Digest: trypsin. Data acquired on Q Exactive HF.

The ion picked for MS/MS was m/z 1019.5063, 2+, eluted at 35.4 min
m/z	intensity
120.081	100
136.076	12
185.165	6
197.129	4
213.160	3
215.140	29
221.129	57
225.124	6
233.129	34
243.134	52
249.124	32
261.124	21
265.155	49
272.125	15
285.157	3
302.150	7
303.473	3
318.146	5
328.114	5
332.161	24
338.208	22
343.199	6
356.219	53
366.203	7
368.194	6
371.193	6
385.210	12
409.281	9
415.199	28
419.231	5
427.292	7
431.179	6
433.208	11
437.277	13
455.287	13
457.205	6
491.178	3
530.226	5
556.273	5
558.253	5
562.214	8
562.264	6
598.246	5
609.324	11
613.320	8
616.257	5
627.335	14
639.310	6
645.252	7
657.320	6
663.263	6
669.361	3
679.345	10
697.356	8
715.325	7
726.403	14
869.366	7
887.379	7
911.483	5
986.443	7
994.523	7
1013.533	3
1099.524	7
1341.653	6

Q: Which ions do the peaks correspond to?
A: 120.081 [immonium F], 221.129 [TF-28 internal], 356.219 [b(3)], 243.134 [b(2)], 265.155 [y(2)], 233.129 [PY-28 internal], 249.124 [TF internal], 215.140 [a(2)], 332.161 [PYA internal], 338.208 [b(3)-18], 261.124 [PY internal], 272.125 [VGD internal], 726.403 [b(7)], 627.335 [b(6)], 437.277 [b(4)-18], 455.287 [b(4)], 136.076 [immonium Y], 385.210 [LVGD internal], 609.324 [b(6)-18], 433.208 [PYAT internal], 679.345 [y(6)-18], 697.356 [y(6)], 427.292 [a(4)], 994.523 [b(10)-18], 366.203 [y(3)], 225.124 [b(2)-18], 185.165 [LV-28 internal], 1341.653 [b(13)], 371.193 [VGDV internal], 431.179 [TVDD internal], 911.483 [b(9)], 328.114 [DDP internal], 419.231 [y(4)-18], 213.160 [LV internal], 285.157 [VGQ internal], 491.178 [DDPY internal]

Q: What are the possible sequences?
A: EILVGDVGQTVDDPYATFV, 0.99

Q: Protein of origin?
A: Cofilin-1 (CFL1, P23528), residues 54 to 72.

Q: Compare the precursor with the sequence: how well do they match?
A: The computed m/z is 1019.5044; the error is therefore +1.9 ppm.